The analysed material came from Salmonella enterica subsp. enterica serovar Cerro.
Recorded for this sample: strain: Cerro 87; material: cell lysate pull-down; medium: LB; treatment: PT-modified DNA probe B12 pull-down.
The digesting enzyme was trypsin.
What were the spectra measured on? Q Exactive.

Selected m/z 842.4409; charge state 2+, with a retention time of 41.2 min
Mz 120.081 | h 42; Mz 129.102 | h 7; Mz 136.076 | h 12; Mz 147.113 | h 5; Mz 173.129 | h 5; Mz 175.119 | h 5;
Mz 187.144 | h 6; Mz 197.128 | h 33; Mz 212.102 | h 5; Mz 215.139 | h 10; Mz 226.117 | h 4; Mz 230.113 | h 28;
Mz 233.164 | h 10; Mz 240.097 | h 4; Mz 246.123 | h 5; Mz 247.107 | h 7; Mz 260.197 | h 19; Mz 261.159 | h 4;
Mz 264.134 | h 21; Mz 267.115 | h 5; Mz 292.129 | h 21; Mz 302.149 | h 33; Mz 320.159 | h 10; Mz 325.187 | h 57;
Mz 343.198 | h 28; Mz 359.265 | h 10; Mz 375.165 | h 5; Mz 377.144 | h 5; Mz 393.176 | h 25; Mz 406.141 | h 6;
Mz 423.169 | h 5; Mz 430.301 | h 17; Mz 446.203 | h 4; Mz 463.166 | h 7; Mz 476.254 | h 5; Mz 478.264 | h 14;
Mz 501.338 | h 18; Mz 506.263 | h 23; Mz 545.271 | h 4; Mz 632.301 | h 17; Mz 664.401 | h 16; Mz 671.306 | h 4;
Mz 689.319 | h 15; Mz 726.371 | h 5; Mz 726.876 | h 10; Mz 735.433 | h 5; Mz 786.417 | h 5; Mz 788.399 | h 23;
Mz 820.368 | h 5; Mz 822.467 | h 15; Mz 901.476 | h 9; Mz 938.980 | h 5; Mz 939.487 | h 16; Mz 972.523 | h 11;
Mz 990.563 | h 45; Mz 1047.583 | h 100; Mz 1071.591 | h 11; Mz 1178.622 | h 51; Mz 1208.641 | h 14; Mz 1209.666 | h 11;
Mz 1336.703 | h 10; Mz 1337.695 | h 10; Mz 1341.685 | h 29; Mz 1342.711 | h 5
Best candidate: LTQYMGPASAYAAVLK
How sure: 99%
Modified residues: none
Chemical formula: C77H122N18O22S
Error: -1.7 ppm
Cleavages seen: 13 of 15
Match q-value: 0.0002
Protein's organism: Salmonella enterica
Neutral mass: 1682.867 Da
Order not shown by the fragments: L1-T2, P7-A8
Fragment assignments: 129.10 is y1-H2O | 136.08 is immonium Y | 147.11 is y1 | 187.14 is a2 | 197.13 is b2-H2O | 212.10 is int TQ-H2O | 215.14 is b2 | 226.12 is int GPA | 230.11 is int TQ | 260.20 is y2 | 264.13 is int QY-CO | 292.13 is int QY | 325.19 is b3-H2O | 343.20 is b3 | 359.27 is y3 | 375.17 is int TQY-H2O | 393.18 is int TQY | 423.17 is int QYM | 430.30 is y4 | 478.26 is a4 | 501.34 is y5 | 506.26 is b4 | 664.40 is y6 | 726.37 is y14-H2O++ | 735.43 is y7 | 822.47 is y8 | 990.56 is y10 | 1047.58 is y11 | 1178.62 is y12 | 1341.69 is y13